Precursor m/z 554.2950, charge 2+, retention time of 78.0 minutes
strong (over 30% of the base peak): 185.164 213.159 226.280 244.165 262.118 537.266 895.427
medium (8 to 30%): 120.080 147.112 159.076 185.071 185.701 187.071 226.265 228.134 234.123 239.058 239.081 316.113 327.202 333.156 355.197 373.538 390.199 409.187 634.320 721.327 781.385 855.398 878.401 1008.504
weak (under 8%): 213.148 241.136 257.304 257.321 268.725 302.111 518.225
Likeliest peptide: VLNFAW[Trp->Kynurenin]EPK
Confidence: 85%
Mods: oxidation to kynurenine on W6
Theoretical neutral mass: 1106.5760 Da
Precursor mass error: -0.5 ppm
Source protein: Eukaryotic translation initiation factor 3 subunit B (CHLRE_03g190100v5, A8IRV6)
Location: 472-480
Stretches of unproven order: A5-E7
Assignments: 120.080 imm. F | 147.112 y1+ | 185.164 a2+ | 213.159 b2+ | 228.134 int LN | 234.123 int NF-CO | 244.165 y2+ | 262.118 int NF | 327.202 b3+ | 333.156 int NFA | 355.197 y3-H2O+ | 409.187 int FAW[Trp->Kynurenin] | 634.320 y5+ | 781.385 y6+ | 878.401 y7-NH3+ | 895.427 y7+ | 1008.504 y8+

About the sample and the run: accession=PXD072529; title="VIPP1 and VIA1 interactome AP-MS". The study's record names Synechocystis sp. PCC 6803 and Chlamydomonas reinhardtii. The digest was prepared with trypsin. Fragmentation technique: HCD.